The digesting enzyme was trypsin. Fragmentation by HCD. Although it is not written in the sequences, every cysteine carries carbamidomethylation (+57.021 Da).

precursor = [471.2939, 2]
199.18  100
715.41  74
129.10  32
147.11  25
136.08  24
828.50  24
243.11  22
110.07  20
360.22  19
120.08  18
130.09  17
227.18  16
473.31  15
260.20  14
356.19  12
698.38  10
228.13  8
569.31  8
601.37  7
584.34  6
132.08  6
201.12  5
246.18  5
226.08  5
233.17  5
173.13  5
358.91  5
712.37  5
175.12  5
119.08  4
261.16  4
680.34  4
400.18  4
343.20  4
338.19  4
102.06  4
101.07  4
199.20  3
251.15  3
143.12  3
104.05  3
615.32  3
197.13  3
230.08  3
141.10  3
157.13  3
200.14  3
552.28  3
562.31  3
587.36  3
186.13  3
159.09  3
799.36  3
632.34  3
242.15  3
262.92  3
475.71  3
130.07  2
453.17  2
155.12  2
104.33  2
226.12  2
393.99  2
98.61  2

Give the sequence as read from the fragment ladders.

With m/z 471.2939 and charge 2+, the precursor has a neutral mass of 940.573 Da.

The y ladder begins at 19.018 (water plus a proton) and is read from the C-terminus:
y1 147.11: +128.09 = K
y2 246.18: +99.07 = V
y3 360.22: +114.04 = N
y4 473.31: +113.09 = L/I
y5 601.37: +128.06 = Q
y6 715.41: +114.04 = N
y7 828.50: +113.09 = L/I
What is left from the last y ion to MH+: 113.08 = L/I

The matching sequence is IINQLNVK, which has a calculated mass of 940.571 Da. Note that the steps do not separate L from I.

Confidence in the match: fairly high, 95%
Identified fragments: 101.07 is Imm-Q | 129.10 is y1-H2O | 130.09 is y1-NH3 | 147.11 is y1 | 199.18 is a2 | 200.14 is internal IN-CO | 227.18 is b2 | 228.13 is internal IN | 242.15 is internal QL | 243.11 is internal NQ | 246.18 is y2 | 343.20 is y3-NH3 | 356.19 is internal INQ | 360.22 is y3 | 473.31 is y4 | 584.34 is y5-NH3 | 601.37 is y5 | 698.38 is y6-NH3 | 715.41 is y6 | 828.50 is y7